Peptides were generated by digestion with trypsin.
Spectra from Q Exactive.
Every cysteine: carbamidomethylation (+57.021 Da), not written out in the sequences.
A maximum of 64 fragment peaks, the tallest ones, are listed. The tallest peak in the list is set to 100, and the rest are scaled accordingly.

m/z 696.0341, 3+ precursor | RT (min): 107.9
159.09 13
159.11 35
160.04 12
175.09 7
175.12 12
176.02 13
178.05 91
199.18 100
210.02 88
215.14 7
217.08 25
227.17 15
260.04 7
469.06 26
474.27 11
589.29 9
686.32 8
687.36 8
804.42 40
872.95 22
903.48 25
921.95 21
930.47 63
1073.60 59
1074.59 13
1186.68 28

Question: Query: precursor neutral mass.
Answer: The calculation (m/z − 1.00728) × 3 returns 2085.080 Da.

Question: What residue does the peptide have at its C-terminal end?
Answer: Arginine, i.e. R.

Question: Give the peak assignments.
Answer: y1 (175.12); a2 (199.18); b2 (227.17); y4 (474.27); y5 (589.29); y7 (804.42); y16++ (872.95); y8 (903.48); y17-NH3++ (921.95); y17++ (930.47); y10 (1073.60); y11 (1186.68)

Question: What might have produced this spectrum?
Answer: LIDGQQNMLGLVSKDEAVR (very high, 99%)